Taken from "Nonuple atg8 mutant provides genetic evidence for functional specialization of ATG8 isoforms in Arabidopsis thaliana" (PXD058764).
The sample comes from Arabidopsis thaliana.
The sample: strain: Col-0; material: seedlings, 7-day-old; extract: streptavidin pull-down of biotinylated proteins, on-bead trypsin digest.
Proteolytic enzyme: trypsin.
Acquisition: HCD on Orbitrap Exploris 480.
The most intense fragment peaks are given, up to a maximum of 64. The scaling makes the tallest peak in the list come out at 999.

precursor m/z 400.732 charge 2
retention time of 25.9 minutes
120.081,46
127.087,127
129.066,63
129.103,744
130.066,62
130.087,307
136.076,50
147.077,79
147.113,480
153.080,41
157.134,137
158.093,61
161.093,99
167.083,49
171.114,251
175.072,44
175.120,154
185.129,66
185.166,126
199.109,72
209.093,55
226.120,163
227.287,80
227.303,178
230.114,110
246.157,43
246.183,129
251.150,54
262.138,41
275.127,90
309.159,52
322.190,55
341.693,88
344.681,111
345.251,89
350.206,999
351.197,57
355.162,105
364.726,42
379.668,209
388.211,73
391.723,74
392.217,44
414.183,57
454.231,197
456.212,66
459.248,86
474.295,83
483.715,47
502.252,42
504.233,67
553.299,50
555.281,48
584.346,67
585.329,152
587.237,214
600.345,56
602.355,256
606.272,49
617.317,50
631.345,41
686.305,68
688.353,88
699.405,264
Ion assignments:
mz,ion
147.11,y1 +K
246.18,y2 +V
345.25,y3 +V
474.30,y4 +E
602.36,y5 +Q
699.41,y6 +P
350.21,y6^2
199.11,b2 +TP
456.21,b4 +QE
555.28,b5 +V
129.10,y1-H2O
130.09,y1-NH3
584.35,y5-H2O
585.33,y5-NH3
341.69,y6-NH3^2
309.16,b3-H2O
171.11,a2
391.72,parent-H2O^2
392.22,parent-NH3^2
226.12,internal PQ
355.16,internal PQE
454.23,internal PQEV
553.30,internal PQEVV
Candidates:
  TPQEVVK (0.90)
PTMs: none
Theoretical neutral mass: 799.4440 Da
Share of listed intensity explained: 59%